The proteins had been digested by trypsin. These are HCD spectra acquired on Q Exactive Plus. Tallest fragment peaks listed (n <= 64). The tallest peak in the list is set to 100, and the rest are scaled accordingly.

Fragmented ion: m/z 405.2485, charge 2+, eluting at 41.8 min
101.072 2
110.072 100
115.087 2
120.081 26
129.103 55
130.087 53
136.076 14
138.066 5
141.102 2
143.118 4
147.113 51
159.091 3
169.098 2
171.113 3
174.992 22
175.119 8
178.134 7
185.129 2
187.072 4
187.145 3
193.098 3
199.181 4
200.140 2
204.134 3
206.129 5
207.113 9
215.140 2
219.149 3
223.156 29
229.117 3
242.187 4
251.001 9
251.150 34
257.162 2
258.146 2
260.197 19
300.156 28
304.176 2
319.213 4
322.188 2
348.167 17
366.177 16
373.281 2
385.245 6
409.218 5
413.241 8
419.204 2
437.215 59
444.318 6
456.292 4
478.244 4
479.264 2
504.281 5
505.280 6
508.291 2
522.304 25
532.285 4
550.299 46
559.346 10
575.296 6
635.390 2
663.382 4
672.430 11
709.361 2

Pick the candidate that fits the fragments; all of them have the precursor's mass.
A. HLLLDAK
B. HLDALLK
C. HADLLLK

Candidate B. Number of matched b and y ions: 5 for A, 11 for B and 7 for C.

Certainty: confident
Marked peaks:
H immonium	110.072
y1-H2O	129.103
y1-NH3	130.087
y1	147.113
int AL	185.129
int DA	187.072
a2	223.156
int LD	229.117
y2-H2O	242.187
b2	251.150
y2	260.197
int LDA	300.156
b3-H2O	348.167
b3	366.177
y3	373.281
a4	409.218
int LDAL	413.241
b4-H2O	419.204
b4	437.215
y4	444.318
a5	522.304
b5-H2O	532.285
b5	550.299
y5	559.346
a6	635.390
b6	663.382
y6	672.430